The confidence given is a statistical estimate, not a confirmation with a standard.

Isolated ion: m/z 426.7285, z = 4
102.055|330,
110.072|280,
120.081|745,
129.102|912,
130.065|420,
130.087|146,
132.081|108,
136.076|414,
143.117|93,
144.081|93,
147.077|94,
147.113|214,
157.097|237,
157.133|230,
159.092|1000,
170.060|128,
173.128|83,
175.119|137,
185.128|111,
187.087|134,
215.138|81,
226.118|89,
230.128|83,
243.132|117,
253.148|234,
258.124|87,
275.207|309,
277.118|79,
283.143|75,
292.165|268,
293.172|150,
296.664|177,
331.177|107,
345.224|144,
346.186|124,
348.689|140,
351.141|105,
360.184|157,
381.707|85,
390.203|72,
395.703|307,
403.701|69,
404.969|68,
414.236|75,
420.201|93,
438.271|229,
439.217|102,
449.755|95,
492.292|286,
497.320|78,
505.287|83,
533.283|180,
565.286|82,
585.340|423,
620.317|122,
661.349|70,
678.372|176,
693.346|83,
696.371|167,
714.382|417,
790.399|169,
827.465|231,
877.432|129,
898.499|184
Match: SPQHGLWALEFYKK, very strong
Modified residues: none; Calculated monoisotopic mass: 1702.8831 Da; Precursor error: +1.0 ppm; Explained intensity: 69%; Cleavages seen: 10 of 13; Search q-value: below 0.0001; Source protein: Isoform 2 of Butyrophilin-like protein 10 (Btnl10, Q9JK39-2); Residues: 386-399; Organism: Mus musculus; Observed mass: 1702.885 Da
Annotation:
- immonium E, 102.06
- immonium H, 110.07
- immonium F, 120.08
- y1-H2O, 129.10
- y1-NH3, 130.09
- immonium Y, 136.08
- y1, 147.11
- a2, 157.10
- internal AL-CO, 157.13
- immonium W, 159.09
- internal AL, 185.13
- internal LE-CO, 215.14
- internal PQ, 226.12
- internal WA-CO, 230.13
- internal LE, 243.13
- internal WA, 258.12
- y2, 275.21
- internal EF, 277.12
- internal YK, 292.17
- y4^2, 293.17
- y5-H2O^2, 348.69
- internal LEF, 390.20
- b7^2, 403.70
- y13^4, 404.97
- y6^2, 414.24
- internal PQHG, 420.20
- y3, 438.27
- b8^2, 439.22
- y7^2, 449.76
- internal PQHGL, 533.28
- y4, 585.34
- b6, 620.32
- y11^2, 696.37
- y5, 714.38
- y6, 827.47
- b8, 877.43
- y7, 898.50

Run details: In terms of species, the sample is from Mus musculus. The sample: genotype: wild type; material: heart; extract: integral membrane fraction (carbonate-extracted); time: adult. Proteolytic enzyme: trypsin.